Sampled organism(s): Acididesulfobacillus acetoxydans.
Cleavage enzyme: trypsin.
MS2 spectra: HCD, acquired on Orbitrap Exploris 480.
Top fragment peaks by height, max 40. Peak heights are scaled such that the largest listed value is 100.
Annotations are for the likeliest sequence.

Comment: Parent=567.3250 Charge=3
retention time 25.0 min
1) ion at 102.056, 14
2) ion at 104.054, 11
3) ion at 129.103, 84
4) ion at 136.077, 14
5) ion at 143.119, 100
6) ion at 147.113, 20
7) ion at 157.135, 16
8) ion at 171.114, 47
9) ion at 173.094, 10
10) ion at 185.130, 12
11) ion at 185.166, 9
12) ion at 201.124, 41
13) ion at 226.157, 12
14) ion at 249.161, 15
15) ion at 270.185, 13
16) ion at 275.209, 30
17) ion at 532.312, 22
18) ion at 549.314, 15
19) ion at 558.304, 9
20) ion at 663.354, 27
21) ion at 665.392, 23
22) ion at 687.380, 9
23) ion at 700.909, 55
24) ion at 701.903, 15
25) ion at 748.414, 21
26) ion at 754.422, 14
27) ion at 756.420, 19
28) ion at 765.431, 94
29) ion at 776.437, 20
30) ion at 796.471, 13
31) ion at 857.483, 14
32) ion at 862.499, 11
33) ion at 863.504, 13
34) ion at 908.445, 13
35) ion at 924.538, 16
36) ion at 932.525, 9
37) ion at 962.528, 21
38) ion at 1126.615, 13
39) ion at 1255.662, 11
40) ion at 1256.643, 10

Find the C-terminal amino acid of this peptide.
That is lysine (K).

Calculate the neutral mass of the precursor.
With 1.00728 as the proton mass, (m/z − 1.00728) × 3 = 1698.953 Da.

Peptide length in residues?
Peptide length = 16 residues.

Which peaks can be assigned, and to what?
147.113: y1+
275.209: y2+
532.312: y5+
663.354: y6+
776.437: y7+
665.392: y12++
700.909: y13++
765.431: y14++
171.114: b2+
796.471: b8+
924.538: b9+
129.103: y1-H2O+
756.420: y14-H2O++
143.119: a2+
102.056: Imm-E
104.054: Imm-M

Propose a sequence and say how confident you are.
GLEAGRLVQLMAADKK
Reliability: very strong